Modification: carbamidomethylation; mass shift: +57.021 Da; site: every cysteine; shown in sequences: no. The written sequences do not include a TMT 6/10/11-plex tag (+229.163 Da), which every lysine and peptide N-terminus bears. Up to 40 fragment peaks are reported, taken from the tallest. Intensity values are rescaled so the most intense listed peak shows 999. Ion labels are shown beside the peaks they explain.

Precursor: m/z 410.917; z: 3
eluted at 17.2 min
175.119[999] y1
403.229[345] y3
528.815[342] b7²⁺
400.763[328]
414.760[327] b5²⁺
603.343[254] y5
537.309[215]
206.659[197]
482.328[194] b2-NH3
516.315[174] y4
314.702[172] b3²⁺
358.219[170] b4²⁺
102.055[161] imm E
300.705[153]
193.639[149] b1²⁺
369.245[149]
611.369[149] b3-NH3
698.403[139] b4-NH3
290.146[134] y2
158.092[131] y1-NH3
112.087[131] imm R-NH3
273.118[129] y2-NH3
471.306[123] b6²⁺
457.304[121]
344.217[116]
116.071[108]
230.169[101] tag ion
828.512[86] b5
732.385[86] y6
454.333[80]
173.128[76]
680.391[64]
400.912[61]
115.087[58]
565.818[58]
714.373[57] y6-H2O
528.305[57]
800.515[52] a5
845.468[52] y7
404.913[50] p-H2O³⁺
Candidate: RIESLIDR
Confidence: high
Mods: only the fixed ones
Monoisotopic mass: 1229.7295 Da
Intensity explained: 72%
Backbone bonds with an ion: 7 of 7
Neutral mass: 1229.729 Da

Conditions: organism=Gallus gallus. The protease used was trypsin. MS instrument: Q Exactive Plus | fragmentation: HCD.